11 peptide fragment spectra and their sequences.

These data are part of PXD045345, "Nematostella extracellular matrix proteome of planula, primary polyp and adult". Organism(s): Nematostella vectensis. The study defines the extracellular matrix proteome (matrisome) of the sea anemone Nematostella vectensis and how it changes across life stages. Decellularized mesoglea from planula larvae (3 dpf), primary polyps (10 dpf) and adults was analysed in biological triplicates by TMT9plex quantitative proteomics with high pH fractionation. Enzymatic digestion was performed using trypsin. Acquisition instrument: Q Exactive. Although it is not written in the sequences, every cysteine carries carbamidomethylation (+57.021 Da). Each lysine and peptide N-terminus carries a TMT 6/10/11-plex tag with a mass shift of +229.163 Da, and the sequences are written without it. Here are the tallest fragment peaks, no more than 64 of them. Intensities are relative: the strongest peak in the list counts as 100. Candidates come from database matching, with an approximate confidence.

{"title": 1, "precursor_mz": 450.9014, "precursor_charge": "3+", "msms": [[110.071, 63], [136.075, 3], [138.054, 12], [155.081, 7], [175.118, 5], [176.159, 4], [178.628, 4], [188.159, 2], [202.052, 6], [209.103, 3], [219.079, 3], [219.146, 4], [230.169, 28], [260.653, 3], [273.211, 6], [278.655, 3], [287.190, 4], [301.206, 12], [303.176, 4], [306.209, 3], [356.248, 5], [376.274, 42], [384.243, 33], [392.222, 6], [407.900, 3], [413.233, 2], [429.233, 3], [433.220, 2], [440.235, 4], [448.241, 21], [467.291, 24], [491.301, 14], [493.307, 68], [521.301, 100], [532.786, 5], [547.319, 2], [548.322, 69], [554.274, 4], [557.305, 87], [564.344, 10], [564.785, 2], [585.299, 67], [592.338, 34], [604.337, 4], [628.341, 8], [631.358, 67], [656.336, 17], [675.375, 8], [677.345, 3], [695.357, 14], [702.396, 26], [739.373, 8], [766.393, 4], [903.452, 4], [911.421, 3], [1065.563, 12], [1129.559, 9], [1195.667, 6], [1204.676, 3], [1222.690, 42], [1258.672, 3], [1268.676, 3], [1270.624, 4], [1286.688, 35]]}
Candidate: AM(+15.99)HAM(+15.99)GDK (very high)
Mods: oxidation on M2 and oxidation on M5; Protein: Propionyl-CoA carboxylase alpha chain, mitochondrial (NEMVEDRAFT_v1g171935, A7SLP5); Precursor neutral mass: 1349.682 Da
Assigned peaks:
Imm-H	110.071
intact tag	230.169
a(1)	273.211
b(1)	301.206
y(1)	376.274
b(2)-CH4SO	384.243
b(2)	448.241
y(2)	491.301
b(3)-CH4SO	521.301
y(3)	548.322
a(3)	557.305
b(3)	585.299
b(4)-CH4SO	592.338
a(4)	628.341
y(4)-CH4SO	631.358
b(4)	656.336
y(4)-H2O	677.345
y(4)	695.357
y(5)-CH4SO	702.396
b(5)-CH4SO	739.373
y(5)	766.393
y(6)	903.452
b(7)-CH4SO	911.421

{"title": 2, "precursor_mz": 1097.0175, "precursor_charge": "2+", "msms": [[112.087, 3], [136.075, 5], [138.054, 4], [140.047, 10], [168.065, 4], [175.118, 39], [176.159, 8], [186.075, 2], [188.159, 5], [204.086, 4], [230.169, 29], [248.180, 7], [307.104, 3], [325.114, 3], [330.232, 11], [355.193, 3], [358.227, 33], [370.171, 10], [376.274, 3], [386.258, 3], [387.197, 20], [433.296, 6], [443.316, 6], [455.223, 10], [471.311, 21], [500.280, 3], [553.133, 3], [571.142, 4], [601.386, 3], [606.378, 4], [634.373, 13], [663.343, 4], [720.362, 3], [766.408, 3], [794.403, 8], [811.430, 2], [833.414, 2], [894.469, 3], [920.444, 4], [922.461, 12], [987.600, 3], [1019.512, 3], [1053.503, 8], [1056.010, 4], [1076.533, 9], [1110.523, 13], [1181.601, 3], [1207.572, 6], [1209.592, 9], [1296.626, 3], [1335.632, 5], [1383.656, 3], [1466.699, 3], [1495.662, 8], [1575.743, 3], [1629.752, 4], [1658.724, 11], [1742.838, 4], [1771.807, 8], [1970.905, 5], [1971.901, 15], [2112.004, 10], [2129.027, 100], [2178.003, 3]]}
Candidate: QLYCQMGVSSM(+15.99)YIPDR (very high)
Mods: oxidation on M11; Protein: Integrin alpha-2 domain-containing protein (NEMVEDRAFT_v1g238305, A7RHH6); Precursor neutral mass: 2192.020 Da
Assigned peaks:
Imm-R-NH3	112.087
Imm-Y	136.075
y(1)	175.118
intact tag	230.169
a(1)	330.232
b(1)	358.227
y(3)-NH3	370.171
y(3)	387.197
a(2)	443.316
b(2)	471.311
y(4)	500.280
a(3)	606.378
b(3)	634.373
y(5)	663.343
a(4)	766.408
b(4)	794.403
y(7)-CH4SO	833.414
a(5)	894.469
y(8)-CH4SO	920.444
b(5)	922.461
y(9)-CH4SO	1019.512
b(6)	1053.503
y(10)-CH4SO	1076.533
b(7)	1110.523
a(8)	1181.601
y(11)-CH4SO	1207.572
b(8)	1209.592
b(9)	1296.626
y(12)-CH4SO	1335.632
b(10)	1383.656
b(11)-CH4SO	1466.699
y(13)-CH4SO	1495.662
b(12)-CH4SO	1629.752
y(14)-CH4SO	1658.724
b(13)-CH4SO	1742.838
y(15)-CH4SO	1771.807

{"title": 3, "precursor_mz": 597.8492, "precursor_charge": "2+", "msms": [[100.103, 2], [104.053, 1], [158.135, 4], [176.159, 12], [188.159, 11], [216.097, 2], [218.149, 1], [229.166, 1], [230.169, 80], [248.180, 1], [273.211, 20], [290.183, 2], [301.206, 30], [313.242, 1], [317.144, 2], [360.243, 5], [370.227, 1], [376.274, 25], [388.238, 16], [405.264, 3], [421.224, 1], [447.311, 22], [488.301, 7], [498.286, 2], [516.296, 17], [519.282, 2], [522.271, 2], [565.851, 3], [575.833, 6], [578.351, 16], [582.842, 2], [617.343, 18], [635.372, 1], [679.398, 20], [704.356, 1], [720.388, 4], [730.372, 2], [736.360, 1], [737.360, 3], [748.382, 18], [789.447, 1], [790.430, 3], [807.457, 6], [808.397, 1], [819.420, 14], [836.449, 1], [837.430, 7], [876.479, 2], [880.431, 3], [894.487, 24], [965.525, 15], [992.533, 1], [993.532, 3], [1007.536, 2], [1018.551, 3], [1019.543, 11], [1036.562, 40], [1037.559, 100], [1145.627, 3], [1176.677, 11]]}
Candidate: ASQTMAK (very high)
Mods: only the fixed ones; Protein: NADH-ubiquinone oxidoreductase 75 kDa subunit, mitochondrial (NEMVEDRAFT_v1g226219, A7RI03); Precursor neutral mass: 1193.684 Da
Assigned peaks:
Imm-M	104.053
internal SQ	216.097
intact tag	230.169
a(1)	273.211
b(1)	301.206
internal SQT	317.144
a(2)	360.243
b(2)-H2O	370.227
y(1)	376.274
b(2)	388.238
y(2)	447.311
a(3)	488.301
b(3)-H2O	498.286
b(3)	516.296
y(3)	578.351
b(4)	617.343
y(4)	679.398
a(5)	720.388
b(5)-H2O	730.372
b(5)	748.382
y(5)-H2O	789.447
y(5)-NH3	790.430
y(5)	807.457
b(6)	819.420
y(6)-H2O	876.479
y(6)	894.487

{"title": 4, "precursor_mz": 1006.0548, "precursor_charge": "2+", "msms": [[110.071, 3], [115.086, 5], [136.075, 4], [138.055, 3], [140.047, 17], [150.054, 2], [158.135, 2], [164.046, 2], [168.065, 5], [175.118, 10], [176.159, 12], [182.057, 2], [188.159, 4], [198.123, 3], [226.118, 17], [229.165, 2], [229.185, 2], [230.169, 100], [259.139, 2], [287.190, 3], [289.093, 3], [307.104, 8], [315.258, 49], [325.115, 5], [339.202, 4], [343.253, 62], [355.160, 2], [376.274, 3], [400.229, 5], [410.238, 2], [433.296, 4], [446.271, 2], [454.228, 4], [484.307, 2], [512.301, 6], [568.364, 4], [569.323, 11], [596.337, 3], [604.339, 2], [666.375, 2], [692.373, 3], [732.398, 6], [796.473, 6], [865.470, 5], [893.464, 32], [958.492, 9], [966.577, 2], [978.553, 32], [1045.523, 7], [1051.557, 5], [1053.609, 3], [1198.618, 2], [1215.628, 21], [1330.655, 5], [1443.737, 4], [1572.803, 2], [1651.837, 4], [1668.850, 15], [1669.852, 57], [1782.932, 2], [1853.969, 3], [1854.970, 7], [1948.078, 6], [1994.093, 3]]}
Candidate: IPQIDGLSPEQASGITR (very high)
Mods: only the fixed ones; Protein: Dynein heavy chain, cytoplasmic (NEMVEDRAFT_v1g241316, A7RXA1); Precursor neutral mass: 2010.095 Da
Assigned peaks:
y(1)	175.118
intact tag	230.169
y(2)-NH3	259.139
a(1)	315.258
internal PQI	339.202
b(1)	343.253
internal PEQ	355.160
y(4)	446.271
internal PQID	454.228
b(3)	568.364
y(6)	604.339
y(7)	732.398
b(5)	796.473
y(9)	958.492
b(7)	966.577
y(10)	1045.523
b(8)	1053.609
y(12)	1215.628
y(13)	1330.655
y(14)	1443.737
y(16)	1668.850

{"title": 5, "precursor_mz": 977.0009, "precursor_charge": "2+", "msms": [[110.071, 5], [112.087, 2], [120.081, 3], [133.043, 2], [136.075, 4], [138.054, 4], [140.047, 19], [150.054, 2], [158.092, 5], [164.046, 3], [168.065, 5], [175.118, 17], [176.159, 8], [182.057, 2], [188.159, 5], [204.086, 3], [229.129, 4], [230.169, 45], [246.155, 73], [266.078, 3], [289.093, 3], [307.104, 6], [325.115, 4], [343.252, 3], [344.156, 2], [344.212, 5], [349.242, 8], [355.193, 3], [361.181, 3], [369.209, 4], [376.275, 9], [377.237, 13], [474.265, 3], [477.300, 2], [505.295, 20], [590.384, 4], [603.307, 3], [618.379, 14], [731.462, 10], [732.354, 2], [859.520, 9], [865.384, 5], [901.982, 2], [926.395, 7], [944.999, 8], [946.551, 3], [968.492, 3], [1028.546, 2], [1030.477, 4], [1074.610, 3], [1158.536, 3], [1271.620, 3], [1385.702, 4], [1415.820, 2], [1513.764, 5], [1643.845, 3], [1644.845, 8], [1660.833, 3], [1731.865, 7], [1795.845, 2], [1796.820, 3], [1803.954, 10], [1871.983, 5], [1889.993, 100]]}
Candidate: FQLLQSQM(+15.99)EEIDAR (very high)
Mods: oxidation on M8; Protein: Dystrophin (NEMVEDRAFT_v1g105253, A7S5C8); Precursor neutral mass: 1951.987 Da
Assigned peaks:
Imm-R-NH3	112.087
Imm-F	120.081
y(1)-NH3	158.092
y(1)	175.118
y(2)-NH3	229.129
intact tag	230.169
y(2)	246.155
y(3)-NH3	344.156
a(1)	349.242
y(3)	361.181
b(1)	377.237
y(4)	474.265
a(2)	477.300
b(2)	505.295
a(3)	590.384
y(5)	603.307
b(3)	618.379
b(4)	731.462
y(6)	732.354
b(5)	859.520
p-CH4SO^2	944.999
b(6)	946.551
p-NH3^2	968.492
y(9)-CH4SO	1030.477
b(7)	1074.610
y(10)-CH4SO	1158.536
y(11)-CH4SO	1271.620
b(12)-CH4SO	1643.845

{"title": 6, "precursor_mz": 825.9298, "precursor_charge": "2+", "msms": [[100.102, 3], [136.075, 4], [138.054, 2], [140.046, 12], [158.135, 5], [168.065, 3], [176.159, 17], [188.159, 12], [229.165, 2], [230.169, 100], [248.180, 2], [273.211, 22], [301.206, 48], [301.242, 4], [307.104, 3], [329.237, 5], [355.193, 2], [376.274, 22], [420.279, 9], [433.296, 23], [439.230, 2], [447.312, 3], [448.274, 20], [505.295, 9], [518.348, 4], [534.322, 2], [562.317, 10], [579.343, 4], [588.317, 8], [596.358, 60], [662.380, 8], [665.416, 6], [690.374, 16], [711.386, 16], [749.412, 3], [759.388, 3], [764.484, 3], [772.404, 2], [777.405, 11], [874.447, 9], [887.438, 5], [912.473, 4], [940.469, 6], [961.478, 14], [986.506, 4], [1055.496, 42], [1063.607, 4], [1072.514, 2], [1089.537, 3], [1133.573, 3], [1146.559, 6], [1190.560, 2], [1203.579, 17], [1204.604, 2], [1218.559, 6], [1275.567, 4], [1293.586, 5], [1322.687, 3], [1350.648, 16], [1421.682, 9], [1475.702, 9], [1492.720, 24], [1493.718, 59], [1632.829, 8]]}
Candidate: AFGGQSYDYGK (very high)
Mods: only the fixed ones; Protein: succinate dehydrogenase (NEMVEDRAFT_v1g113343, A7SCJ3); Precursor neutral mass: 1649.845 Da
Assigned peaks:
Imm-Y	136.075
intact tag	230.169
a(1)	273.211
b(1)	301.206
y(1)	376.274
a(2)	420.279
y(2)	433.296
b(2)	448.274
b(3)	505.295
a(4)	534.322
b(4)	562.317
y(3)	596.358
a(5)	662.380
b(5)	690.374
y(4)	711.386
a(6)	749.412
b(6)	777.405
y(5)	874.447
a(7)	912.473
b(7)	940.469
y(6)	961.478
b(8)	1055.496
y(7)-NH3	1072.514
y(7)	1089.537
y(8)	1146.559
a(9)	1190.560
y(9)	1203.579
b(9)	1218.559
y(10)	1350.648

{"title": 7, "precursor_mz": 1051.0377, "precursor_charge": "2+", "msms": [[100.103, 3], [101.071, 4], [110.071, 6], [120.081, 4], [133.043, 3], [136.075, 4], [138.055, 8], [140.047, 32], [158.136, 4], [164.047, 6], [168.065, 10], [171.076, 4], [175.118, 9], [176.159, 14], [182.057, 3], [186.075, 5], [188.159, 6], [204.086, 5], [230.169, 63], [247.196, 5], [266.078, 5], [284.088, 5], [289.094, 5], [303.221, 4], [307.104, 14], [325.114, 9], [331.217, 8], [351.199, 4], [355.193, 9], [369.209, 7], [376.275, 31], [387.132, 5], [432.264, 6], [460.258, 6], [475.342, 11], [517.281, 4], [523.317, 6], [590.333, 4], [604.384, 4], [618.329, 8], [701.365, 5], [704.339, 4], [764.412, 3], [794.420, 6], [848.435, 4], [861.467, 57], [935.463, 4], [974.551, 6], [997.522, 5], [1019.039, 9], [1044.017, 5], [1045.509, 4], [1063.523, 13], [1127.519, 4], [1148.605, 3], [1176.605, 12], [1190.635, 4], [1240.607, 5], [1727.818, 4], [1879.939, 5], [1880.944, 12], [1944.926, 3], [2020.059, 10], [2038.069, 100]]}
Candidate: TEGTM(+15.99)FSQIPCEVK (very high)
Mods: oxidation on M5; Protein: Eukaryotic translation initiation factor 3 subunit F (NEMVEDRAFT_v1g230299, A7SIV6); Precursor neutral mass: 2100.061 Da
Assigned peaks:
Imm-Q	101.071
Imm-F	120.081
Imm-C(cam)	133.043
intact tag	230.169
a(1)	303.221
b(1)	331.217
y(1)	376.275
internal PCE	387.132
a(2)	432.264
b(2)	460.258
y(2)	475.342
b(3)	517.281
a(4)	590.333
y(3)	604.384
b(4)	618.329
b(5)-CH4SO	701.365
y(4)	764.412
b(6)-CH4SO	848.435
y(5)	861.467
b(7)-CH4SO	935.463
y(6)	974.551
p-CH4SO^2	1019.039
b(8)-CH4SO	1063.523
b(8)	1127.519
b(9)-CH4SO	1176.605
b(9)	1240.607

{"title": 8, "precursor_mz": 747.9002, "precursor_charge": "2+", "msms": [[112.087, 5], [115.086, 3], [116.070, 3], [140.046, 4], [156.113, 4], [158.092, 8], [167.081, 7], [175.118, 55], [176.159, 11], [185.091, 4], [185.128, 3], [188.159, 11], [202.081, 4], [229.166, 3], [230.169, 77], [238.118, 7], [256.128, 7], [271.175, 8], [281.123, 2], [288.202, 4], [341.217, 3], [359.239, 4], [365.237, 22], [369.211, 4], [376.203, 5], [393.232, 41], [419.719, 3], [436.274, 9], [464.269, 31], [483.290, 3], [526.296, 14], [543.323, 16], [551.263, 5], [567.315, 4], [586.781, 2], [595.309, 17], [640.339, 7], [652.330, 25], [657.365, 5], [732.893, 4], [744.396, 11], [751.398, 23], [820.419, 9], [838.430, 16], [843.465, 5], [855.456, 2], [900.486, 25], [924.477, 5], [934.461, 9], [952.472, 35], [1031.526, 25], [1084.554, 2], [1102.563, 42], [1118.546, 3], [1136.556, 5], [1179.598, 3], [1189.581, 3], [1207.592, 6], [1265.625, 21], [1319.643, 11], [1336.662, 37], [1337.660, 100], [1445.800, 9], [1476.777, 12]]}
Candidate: YAMGVSNPSALR (very high)
Mods: only the fixed ones; Protein: vesicle-fusing ATPase (NEMVEDRAFT_v1g190325, A7SJ61); Precursor neutral mass: 1493.786 Da
Assigned peaks:
Imm-R-NH3	112.087
y(1)-NH3	158.092
internal PS-H2O	167.081
y(1)	175.118
internal PS	185.091
internal AL	185.128
internal SN	202.081
intact tag	230.169
internal PSA-H2O	238.118
internal PSA	256.128
y(2)-NH3	271.175
y(2)	288.202
y(3)	359.239
a(1)	365.237
internal PSAL	369.211
b(1)	393.232
a(2)	436.274
b(2)	464.269
y(5)-NH3	526.296
y(5)	543.323
a(3)	567.315
b(3)	595.309
y(6)-NH3	640.339
b(4)	652.330
y(6)	657.365
y(7)	744.396
b(5)	751.398
b(6)-H2O	820.419
b(6)	838.430
y(8)	843.465
y(9)	900.486
a(7)	924.477
b(7)-H2O	934.461
b(7)	952.472
y(10)	1031.526
y(11)-H2O	1084.554
y(11)	1102.563
b(9)-H2O	1118.546
b(9)	1136.556
a(10)	1179.598
b(10)-H2O	1189.581
b(10)	1207.592

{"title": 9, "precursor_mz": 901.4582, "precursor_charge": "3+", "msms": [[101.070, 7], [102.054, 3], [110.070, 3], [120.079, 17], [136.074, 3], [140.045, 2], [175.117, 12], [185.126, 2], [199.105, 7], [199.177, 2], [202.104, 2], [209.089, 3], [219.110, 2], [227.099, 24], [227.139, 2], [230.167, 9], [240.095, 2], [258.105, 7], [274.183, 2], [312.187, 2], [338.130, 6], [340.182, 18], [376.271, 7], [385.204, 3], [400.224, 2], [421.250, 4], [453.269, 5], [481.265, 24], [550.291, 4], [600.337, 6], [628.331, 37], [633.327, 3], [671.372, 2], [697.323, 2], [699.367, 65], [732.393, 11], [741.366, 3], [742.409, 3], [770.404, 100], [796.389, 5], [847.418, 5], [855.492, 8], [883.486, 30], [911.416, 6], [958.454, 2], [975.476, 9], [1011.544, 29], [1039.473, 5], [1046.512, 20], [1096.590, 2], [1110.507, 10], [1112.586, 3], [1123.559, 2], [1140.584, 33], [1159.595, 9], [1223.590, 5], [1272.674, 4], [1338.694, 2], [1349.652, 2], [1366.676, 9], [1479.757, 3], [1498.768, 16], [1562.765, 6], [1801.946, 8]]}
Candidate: GGHFAALQEPELLAQDVM(+15.99)EFVR (high)
Mods: oxidation on M18; Protein: microsomal epoxide hydrolase (NEMVEDRAFT_v1g141685, A7T1E2); Precursor neutral mass: 2701.353 Da
Assigned peaks:
Imm-Q	101.070
Imm-E	102.054
Imm-H	110.070
Imm-F	120.079
y(1)	175.117
internal AL	185.126
internal EP-CO	199.105
internal EP-H2O	209.089
internal FA	219.110
internal EP	227.099
intact tag	230.167
internal QE-H2O	240.095
internal QE	258.105
y(2)	274.183
internal PEL	340.182
y(3)	421.250
a(3)	453.269
b(3)	481.265
y(4)	550.291
a(4)	600.337
b(4)	628.331
y(5)-CH4SO	633.327
a(5)	671.372
y(5)	697.323
b(5)	699.367
y(6)-CH4SO	732.393
y(19)^3	741.366
a(6)	742.409
b(6)	770.404
y(6)	796.389
y(7)-CH4SO	847.418
a(7)	855.492
b(7)	883.486
y(7)	911.416
y(16)-NH3^2	958.454
y(8)-CH4SO	975.476
b(8)	1011.544
y(8)	1039.473
y(9)-CH4SO	1046.512
y(9)	1110.507
a(9)	1112.586
b(9)-NH3	1123.559
b(9)	1140.584
y(10)-CH4SO	1159.595
y(10)	1223.590
y(11)-CH4SO	1272.674
b(11)-NH3	1349.652
b(11)	1366.676
b(12)	1479.757
y(13)-CH4SO	1498.768
y(13)	1562.765

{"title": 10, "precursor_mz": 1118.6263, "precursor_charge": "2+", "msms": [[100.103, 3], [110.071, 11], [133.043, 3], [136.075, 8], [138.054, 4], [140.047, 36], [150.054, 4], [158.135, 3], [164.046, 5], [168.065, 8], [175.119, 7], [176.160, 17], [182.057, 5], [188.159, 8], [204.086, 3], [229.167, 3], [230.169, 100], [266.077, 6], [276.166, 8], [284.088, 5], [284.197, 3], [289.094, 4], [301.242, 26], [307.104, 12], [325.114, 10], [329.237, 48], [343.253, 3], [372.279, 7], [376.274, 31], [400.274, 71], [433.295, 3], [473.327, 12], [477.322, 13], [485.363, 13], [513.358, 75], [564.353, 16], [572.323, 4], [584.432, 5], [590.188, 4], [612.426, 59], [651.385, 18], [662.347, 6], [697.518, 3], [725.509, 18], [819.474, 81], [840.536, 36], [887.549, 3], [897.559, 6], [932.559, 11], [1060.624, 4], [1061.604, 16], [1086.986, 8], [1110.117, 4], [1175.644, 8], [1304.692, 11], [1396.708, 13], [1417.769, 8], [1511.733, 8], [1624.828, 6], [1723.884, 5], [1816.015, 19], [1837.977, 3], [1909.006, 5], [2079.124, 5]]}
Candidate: VAIVIDGYDELPASSTK (very high)
Mods: only the fixed ones; Protein: NACHT domain-containing protein (NEMVEDRAFT_v1g242728, A7S460); Precursor neutral mass: 2235.238 Da
Assigned peaks:
Imm-Y	136.075
intact tag	230.169
internal AIV	284.197
a(1)	301.242
b(1)	329.237
a(2)	372.279
y(1)	376.274
b(2)	400.274
y(2)	477.322
a(3)	485.363
b(3)	513.358
y(3)	564.353
a(4)	584.432
b(4)	612.426
y(4)	651.385
a(5)	697.518
b(5)	725.509
y(6)	819.474
b(6)	840.536
b(7)	897.559
y(7)	932.559
b(8)	1060.624
y(8)	1061.604
p-NH3^2	1110.117
b(9)	1175.644
b(10)	1304.692
y(11)	1396.708
b(11)	1417.769
y(12)	1511.733
y(13)	1624.828
y(14)	1723.884

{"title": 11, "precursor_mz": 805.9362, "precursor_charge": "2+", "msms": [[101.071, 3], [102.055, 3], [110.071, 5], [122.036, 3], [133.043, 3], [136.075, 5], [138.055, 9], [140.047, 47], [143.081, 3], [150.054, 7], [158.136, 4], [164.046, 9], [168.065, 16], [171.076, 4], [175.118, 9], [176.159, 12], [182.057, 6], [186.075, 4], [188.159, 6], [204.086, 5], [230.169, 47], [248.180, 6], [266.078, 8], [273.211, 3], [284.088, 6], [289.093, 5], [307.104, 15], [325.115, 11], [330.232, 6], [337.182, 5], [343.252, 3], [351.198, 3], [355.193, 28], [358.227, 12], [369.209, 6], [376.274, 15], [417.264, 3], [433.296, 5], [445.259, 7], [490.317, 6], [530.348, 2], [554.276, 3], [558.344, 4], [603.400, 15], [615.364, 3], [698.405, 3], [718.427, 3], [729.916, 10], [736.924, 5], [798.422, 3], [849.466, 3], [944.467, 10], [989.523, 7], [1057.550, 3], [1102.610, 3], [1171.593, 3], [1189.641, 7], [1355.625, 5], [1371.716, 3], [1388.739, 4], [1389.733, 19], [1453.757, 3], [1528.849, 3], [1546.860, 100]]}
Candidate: QSLGM(+15.99)MDLNK (high); QSLGMM(+15.99)DLNK (very low)
Mods: oxidation on M5; Protein: Ferric-chelate reductase 1 (NEMVEDRAFT_v1g215272, A7SP71); Precursor neutral mass: 1609.858 Da
Assigned peaks under the best match:
Imm-Q	101.071
intact tag	230.169
a(1)	330.232
b(1)	358.227
y(1)	376.274
a(2)	417.264
b(2)	445.259
y(2)	490.317
a(3)	530.348
b(3)	558.344
y(3)	603.400
b(4)	615.364
b(5)-CH4SO	698.405
y(4)	718.427
y(5)	849.466
b(7)-CH4SO	944.467
y(7)-CH4SO	989.523
b(8)-CH4SO	1057.550
y(8)-CH4SO	1102.610
b(9)-CH4SO	1171.593
y(9)-CH4SO	1189.641